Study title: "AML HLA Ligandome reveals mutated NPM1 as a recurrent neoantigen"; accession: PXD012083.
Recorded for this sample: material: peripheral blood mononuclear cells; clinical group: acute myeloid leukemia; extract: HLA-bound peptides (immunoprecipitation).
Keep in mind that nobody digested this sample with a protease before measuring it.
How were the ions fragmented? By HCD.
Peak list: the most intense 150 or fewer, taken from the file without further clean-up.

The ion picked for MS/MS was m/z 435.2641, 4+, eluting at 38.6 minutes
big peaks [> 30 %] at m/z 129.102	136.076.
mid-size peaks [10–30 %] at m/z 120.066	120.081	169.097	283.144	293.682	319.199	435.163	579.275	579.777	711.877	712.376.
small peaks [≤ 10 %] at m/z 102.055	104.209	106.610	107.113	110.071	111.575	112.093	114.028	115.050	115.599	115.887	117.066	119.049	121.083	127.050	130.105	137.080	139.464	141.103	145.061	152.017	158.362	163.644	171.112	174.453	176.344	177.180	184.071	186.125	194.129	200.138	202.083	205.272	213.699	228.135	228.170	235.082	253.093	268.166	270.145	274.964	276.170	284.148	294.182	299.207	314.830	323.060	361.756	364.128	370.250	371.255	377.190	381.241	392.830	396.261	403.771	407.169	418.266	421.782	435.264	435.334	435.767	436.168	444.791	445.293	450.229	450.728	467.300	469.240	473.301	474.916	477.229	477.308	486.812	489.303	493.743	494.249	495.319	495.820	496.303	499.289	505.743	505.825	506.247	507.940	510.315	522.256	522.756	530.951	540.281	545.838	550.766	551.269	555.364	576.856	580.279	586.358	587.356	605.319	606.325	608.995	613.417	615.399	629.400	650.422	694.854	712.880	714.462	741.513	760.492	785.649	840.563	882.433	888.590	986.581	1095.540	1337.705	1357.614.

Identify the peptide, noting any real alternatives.
YFKLRSKKTPAVKAT - confident

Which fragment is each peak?
m/z 136.08: Y immonium
m/z 120.08: F immonium
m/z 319.20: y3+
m/z 293.68: y6++
m/z 120.07: y1+
m/z 283.14: a2+
m/z 268.17: internal-PAV
m/z 137.08: Y immonium 13C
m/z 586.36: y6+
m/z 396.26: internal-PAVK
m/z 467.30: internal-PAVKA
m/z 418.27: y4+
m/z 714.46: y13++
m/z 294.18: y6++ 13C
m/z 102.06: y1-H2O+
m/z 435.26: parent++++
m/z 489.30: y5+
m/z 299.21: internal-AVK
m/z 650.42: y12++
m/z 576.86: b9++
m/z 270.15: internal-TPA
m/z 284.15: a2+ 13C
m/z 587.36: y6+ 13C
m/z 121.08: F immonium 13C

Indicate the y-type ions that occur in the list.
y1, y3, y4, y5, y6, y12 and y13.